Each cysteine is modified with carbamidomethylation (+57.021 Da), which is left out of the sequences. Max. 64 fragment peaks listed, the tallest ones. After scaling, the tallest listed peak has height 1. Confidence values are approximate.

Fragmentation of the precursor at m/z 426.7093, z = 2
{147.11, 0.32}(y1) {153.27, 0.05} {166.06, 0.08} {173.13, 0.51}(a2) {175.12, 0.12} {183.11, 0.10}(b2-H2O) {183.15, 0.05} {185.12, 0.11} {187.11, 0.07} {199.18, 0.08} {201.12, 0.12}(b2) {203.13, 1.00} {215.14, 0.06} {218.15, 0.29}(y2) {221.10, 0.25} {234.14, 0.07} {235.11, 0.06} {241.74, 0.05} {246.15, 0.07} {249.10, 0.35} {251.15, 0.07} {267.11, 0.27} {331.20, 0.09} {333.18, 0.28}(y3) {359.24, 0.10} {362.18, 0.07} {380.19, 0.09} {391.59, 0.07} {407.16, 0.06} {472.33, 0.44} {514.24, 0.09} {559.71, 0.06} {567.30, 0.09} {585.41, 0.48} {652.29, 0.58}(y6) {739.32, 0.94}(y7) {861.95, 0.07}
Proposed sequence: LSGFDDAK
Confidence: 0.99
Mods: none
Chemical formula: C37H57N9O14
Monoisotopic mass: 851.4025 Da
Intensity explained: 41%
Cleavages seen: 5 of 7
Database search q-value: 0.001
Observed mass: 851.404 Da
Apparently also in the isolation window: EHILLAR/2 at m/z 426.26, with y1 175.12, b2 267.11, y3 359.24, b3 380.19, y4 472.33, y5 585.41

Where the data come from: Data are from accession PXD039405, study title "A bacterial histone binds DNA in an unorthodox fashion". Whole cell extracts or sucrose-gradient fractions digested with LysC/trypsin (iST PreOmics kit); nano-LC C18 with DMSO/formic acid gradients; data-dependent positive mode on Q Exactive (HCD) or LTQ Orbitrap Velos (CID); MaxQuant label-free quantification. The digest was prepared with trypsin. For these spectra the fragmentation method was HCD.